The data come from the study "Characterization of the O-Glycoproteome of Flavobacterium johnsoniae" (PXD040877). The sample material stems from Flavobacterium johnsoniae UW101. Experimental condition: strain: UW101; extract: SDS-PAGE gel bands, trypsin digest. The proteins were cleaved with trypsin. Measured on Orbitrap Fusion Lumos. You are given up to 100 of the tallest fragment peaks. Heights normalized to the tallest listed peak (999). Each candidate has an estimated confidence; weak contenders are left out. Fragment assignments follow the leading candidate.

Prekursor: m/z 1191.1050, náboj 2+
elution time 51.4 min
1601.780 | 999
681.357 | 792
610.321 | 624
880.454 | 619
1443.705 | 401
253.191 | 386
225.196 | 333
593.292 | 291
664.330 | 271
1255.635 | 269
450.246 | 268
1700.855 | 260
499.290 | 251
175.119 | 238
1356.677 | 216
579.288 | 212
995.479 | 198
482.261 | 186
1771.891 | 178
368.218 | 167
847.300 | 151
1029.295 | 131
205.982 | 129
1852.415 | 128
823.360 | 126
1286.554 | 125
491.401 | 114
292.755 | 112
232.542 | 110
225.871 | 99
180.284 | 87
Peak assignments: 175.12 y1, 225.20 a2, 253.19 b2, 368.22 b3, 450.25 y3, 482.26 b4, 579.29 y4, 593.29 b5-NH3, 610.32 b5, 664.33 b6-NH3, 681.36 b6, 880.45 y7, 995.48 y8, 1255.64 y10, 1356.68 y11, 1443.71 y12, 1601.78 y14, 1700.86 y15, 1771.89 y16
Best candidate: [Delta:H(2)C(2)]-ILDNQAVGTSTFLDTTVEFQR (80%)
Observed mass: 2380.195 Da